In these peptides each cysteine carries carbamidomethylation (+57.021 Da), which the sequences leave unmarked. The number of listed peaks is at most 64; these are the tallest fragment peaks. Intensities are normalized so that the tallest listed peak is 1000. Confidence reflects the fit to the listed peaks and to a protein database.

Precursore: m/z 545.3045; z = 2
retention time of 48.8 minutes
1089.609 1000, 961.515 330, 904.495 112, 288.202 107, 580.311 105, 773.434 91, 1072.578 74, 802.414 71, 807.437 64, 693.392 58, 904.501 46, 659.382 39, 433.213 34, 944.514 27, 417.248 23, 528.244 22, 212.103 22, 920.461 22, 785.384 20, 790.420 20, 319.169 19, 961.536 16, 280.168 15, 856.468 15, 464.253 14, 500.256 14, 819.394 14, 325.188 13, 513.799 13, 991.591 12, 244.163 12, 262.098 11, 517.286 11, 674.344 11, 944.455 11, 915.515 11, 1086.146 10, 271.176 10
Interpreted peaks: y2 (288.202) | y3 (417.248) | y4 (580.311) | y5 (693.392) | y6 (807.437) | y7 (904.495) | y8 (961.515) | b7 (802.414) | y2-17 (271.176) | y6-17 (790.420) | b7-17 (785.384) | p (1089.609) | int. PNI (325.188)
Candidate: KGPNIYELR, 0.99
PTMs: none
Mass error: -3.1 ppm
Bonds covered: 7 of 8
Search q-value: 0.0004
Measured neutral mass: 1088.594 Da
Order not fixed by the main ion series: L8-R9

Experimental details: The biological source of the sample is Xenopus laevis. The study asks which chromatin-bound and nuclear proteins interact with Polo-like kinase 1 during unperturbed DNA replication in Xenopus egg extracts. Sperm nuclei replicated in extract for 15 or 60 minutes were cross-linked, their chromatin was sheared, and it was immunoprecipitated with anti-Plk1 or pre-immune control serum before shotgun proteomics. Recorded for this sample: material: chromatin immunoprecipitate from sperm nuclei replicated in egg extract; extract: formaldehyde cross-linked chromatin immunoprecipitation, in-gel tryptic digest. The enzyme used for digestion was trypsin. Spectra from TripleTOF 4600.